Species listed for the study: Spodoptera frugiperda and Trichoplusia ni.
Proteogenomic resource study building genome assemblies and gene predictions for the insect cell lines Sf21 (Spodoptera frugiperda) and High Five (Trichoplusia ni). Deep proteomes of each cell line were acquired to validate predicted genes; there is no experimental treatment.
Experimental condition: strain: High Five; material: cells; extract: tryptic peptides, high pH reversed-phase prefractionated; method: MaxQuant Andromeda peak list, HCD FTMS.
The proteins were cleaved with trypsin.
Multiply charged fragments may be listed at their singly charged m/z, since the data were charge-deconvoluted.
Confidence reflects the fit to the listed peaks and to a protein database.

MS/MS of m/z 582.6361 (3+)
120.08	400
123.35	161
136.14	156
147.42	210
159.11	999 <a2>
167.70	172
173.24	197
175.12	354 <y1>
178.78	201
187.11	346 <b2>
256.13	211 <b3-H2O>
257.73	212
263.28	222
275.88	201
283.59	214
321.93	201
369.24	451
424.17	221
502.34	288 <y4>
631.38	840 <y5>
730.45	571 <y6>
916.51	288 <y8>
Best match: SVSVEGDGVADVETLLR
Conf.: fairly confident
Formula: C73H124N20O29 | Bonds covered: 6 of 16 | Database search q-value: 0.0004 | Measured neutral mass: 1744.886 Da | Order not shown by the fragments: S1-V2, S3-V9, A10-D11, T14-L16